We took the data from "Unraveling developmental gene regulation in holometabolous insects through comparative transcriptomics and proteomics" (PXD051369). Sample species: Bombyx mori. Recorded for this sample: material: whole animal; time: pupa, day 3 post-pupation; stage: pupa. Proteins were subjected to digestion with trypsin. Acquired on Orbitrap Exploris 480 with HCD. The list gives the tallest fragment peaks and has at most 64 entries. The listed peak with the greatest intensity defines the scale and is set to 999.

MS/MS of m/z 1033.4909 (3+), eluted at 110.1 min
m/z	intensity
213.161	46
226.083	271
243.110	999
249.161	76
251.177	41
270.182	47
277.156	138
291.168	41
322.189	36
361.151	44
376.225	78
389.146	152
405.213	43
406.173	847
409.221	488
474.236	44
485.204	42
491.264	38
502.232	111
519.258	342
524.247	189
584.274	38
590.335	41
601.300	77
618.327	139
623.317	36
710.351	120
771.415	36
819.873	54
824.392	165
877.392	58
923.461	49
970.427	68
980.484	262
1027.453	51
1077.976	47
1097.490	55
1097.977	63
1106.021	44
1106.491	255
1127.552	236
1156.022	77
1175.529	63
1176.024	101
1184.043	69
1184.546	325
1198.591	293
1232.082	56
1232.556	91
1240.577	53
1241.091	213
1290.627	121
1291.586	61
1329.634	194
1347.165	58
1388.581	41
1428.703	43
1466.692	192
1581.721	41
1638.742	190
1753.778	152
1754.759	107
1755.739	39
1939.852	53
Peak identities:
- int LV, 213.16
- b2-NH3, 226.08
- b2, 243.11
- int YL-CO, 249.16
- int VLG, 270.18
- int YL, 277.16
- y2, 322.19
- int YLV, 376.23
- b3-NH3, 389.15
- int QYL, 405.21
- b3, 406.17
- y3, 409.22
- a4, 491.26
- b4-NH3, 502.23
- b4, 519.26
- y4, 524.25
- a5, 590.34
- b5-NH3, 601.30
- b5, 618.33
- y5, 623.32
- y6, 710.35
- b7-NH3, 771.42
- y15 2+, 819.87
- y7, 824.39
- y16 2+, 877.39
- y8, 923.46
- y17 2+, 970.43
- y9, 980.48
- y18 2+, 1027.45
- y19 2+, 1077.98
- y20-H2O 2+, 1097.49
- y20-NH3 2+, 1097.98
- y20 2+, 1106.49
- y10, 1127.55
- y21 2+, 1156.02
- y22-H2O 2+, 1175.53
- y22-NH3 2+, 1176.02
- y11, 1198.59
- y23-NH3 2+, 1232.56
- y12, 1329.63
- y13, 1466.69
- y14, 1581.72
- y15, 1638.74
- y16, 1753.78
- y17, 1939.85
Hits:
  NQYLVLGVGTNWN(deam)GDHMAFGVNSVDSFR (confident)
Modifications: deamidation on N13; Elemental formula: C137H200N38O43S; Calculated monoisotopic mass: 3097.4352 Da; Precursor error: +5.0 ppm; Cleavages seen: 24 of 27; Residues whose order the peaks leave open: N1-Q2, L6-G7, F27-R28